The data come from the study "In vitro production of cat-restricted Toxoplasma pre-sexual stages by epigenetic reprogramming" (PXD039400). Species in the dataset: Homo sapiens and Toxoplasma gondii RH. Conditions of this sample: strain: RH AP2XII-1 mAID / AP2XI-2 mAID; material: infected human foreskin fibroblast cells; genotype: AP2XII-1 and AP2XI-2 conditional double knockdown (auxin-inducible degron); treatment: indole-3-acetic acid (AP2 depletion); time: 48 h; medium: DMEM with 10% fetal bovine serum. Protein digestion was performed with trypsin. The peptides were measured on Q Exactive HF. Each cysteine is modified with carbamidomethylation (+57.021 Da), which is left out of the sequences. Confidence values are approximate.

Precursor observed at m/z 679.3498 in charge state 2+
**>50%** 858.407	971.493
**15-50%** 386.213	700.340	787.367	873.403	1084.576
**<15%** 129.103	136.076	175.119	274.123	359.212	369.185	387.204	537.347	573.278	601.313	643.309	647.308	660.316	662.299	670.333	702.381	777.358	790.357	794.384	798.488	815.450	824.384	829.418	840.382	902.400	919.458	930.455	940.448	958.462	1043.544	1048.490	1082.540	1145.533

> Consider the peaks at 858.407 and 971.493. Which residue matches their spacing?
Gap of 113.086 observed, consistent with residue mass 113.084 for leucine or isoleucine (L/I).

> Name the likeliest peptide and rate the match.
AAMLIASGQEPGGR
How sure: 0.99

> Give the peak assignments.
y9+ = 858.407, y10+ = 971.493, y8+ = 787.367, y7+ = 700.340, y11+ = 1084.576, y4+ = 386.213, b3+ = 274.123, prec-H2O++ = 670.333, b4+ = 387.204, a4+ = 359.212, y4-NH3+ = 369.185, y6+ = 643.309, y1+ = 175.119